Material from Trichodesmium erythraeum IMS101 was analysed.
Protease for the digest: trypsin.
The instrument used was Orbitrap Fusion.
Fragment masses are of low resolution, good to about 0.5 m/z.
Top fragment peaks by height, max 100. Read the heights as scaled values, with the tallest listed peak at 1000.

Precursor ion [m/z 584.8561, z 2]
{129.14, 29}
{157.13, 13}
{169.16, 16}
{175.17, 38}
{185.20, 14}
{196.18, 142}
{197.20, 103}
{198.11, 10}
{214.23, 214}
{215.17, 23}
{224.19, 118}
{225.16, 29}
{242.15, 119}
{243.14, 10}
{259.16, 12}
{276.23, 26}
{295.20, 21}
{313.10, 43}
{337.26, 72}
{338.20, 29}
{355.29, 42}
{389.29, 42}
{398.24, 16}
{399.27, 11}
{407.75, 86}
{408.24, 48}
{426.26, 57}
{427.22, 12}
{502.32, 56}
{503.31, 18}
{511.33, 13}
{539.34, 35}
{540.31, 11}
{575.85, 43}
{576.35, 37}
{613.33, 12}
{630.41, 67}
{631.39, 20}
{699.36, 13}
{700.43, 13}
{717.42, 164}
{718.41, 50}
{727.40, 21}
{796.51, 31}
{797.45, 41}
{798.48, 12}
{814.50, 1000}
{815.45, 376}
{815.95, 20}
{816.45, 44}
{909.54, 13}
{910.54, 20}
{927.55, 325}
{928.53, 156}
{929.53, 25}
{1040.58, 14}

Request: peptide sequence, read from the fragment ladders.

Given a precursor m/z of 584.8561 and a charge of 2+, the neutral mass equals 1167.698 Da.

Here is the y series, read from the C-terminus and starting from water plus a proton (19.018):
y1 175.17: +156.15 = R
y2 276.23: +101.06 = T
y3 389.29: +113.06 = L/I
y4 502.32: +113.03 = L/I
y5 630.41: +128.09 = K/Q
y6 717.42: +87.01 = S
y7 814.50: +97.08 = P
y8 927.55: +113.05 = L/I
The gap from the last y ion to the whole peptide (MH+) is 241.15, which corresponds to perhaps K/Q + L/I (order unknown)

b ladder, read from the N-terminal end, beginning with a proton (1.007):
b2 242.15: +241.14 = perhaps K/Q + L/I (order unknown)
b3 355.29: +113.14 = L/I
b5 539.34: +184.05 = perhaps A + L/I, or P + S (order unknown)

These singly charged ions give only part of the sequence: <241.14>LPS(K/Q)LLTR. L stands for leucine or isoleucine, which have the same mass.

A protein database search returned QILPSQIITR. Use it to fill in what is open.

241.14 = QI (calculated 241.143)
Its calculated mass is 1167.698 Da, and the precursor gives 1167.698.

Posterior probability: 0.99
Ions assigned: {"814.50": "y7", "815.45": "y7 13C", "927.55": "y8", "214.23": "a2", "717.42": "y6", "928.53": "y8 13C", "242.15": "b2", "224.19": "b2-18", "407.75": "y7(2+)", "337.26": "b3-18", "630.41": "y5", "502.32": "y4", "718.41": "y6 13C", "575.85": "prec-18(2+)", "355.29": "b3", "389.29": "y3", "797.45": "y7-17", "175.17": "y1", "539.34": "b5", "796.51": "y7-18", "276.23": "y2", "631.39": "y5 13C", "503.31": "y4 13C", "798.48": "y7-17 13C", "540.31": "b5 13C"}